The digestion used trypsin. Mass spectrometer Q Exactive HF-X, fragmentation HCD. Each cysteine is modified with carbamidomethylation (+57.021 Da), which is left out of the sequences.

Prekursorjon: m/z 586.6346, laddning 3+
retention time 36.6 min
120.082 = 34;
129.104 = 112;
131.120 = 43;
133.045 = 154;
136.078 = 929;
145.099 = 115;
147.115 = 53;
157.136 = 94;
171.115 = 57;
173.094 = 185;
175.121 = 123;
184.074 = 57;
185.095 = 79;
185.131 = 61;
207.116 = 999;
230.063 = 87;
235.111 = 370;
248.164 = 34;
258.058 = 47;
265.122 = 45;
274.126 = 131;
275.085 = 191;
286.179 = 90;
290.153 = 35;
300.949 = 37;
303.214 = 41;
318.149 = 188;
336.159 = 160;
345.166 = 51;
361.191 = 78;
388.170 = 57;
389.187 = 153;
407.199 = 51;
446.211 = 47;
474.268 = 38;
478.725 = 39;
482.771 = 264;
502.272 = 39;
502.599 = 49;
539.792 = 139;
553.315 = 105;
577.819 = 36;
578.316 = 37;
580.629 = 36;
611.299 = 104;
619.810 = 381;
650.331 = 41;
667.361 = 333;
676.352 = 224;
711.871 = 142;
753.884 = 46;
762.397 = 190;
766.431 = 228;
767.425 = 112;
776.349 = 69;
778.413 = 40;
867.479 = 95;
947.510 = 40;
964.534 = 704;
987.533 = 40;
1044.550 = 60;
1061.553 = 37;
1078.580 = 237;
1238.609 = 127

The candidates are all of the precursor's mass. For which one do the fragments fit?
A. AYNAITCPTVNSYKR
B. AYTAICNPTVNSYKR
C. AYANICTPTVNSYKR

Answer: B
In terms of matched b and y ions, the counts are 10 for A, 17 for B and 10 for C.

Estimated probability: 99%
Peak labels: {"133.045": "Imm-C(cam)", "136.078": "Imm-Y", "145.099": "TA-28 internal", "157.136": "AI-28 internal", "173.094": "TA internal", "175.121": "y1", "185.131": "AI internal", "207.116": "a2", "235.111": "b2", "265.122": "YT internal", "274.126": "IC internal", "275.085": "CN internal", "286.179": "TAI internal", "318.149": "b3-18", "336.159": "b3", "345.166": "AIC internal", "388.170": "ICN internal", "389.187": "b4-18", "407.199": "b4", "446.211": "TAIC internal", "482.771": "y8^2", "502.272": "b5-18", "539.792": "y9^2", "553.315": "y4", "580.629": "precursor-18^3", "611.299": "y10-17^2", "619.810": "y10^2", "650.331": "y5-17", "667.361": "y5", "676.352": "y11^2", "711.871": "y12^2", "753.884": "y13-17^2", "762.397": "y13^2", "766.431": "y6", "776.349": "b7-18", "867.479": "y7", "947.510": "y8-17", "964.534": "y8", "1061.553": "y9-17", "1078.580": "y9", "1238.609": "y10"}